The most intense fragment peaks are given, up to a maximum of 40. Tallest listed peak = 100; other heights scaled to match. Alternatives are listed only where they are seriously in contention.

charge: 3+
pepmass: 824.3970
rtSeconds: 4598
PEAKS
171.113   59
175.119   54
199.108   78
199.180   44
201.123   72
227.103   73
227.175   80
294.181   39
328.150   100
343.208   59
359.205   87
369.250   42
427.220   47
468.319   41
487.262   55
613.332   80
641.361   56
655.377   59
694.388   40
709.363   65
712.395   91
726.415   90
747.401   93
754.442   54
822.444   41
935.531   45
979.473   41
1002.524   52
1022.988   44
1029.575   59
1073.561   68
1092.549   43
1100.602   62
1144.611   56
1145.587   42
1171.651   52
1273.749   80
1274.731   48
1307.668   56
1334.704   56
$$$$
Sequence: TPEVTC[+57.0215]VVVDVSH[+57.0215]EDPEVQFK
Match confidence: very low, 25%
Alternative assignments: none
Precursor neutral mass: 2470.169 Da
Matched peaks: 328.15: b3, 747.40: y6, 199.11: b2, 171.11: a2, 427.22: b4, 1022.99: y17++, 294.18: y2

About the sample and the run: Sample: Homo sapiens. Sample details: material: wound fluid; clinical group: fingertip amputation wound; treatment: silicone finger cap. Proteins were subjected to digestion with trypsin. The mass spectrometer was Q Exactive HF.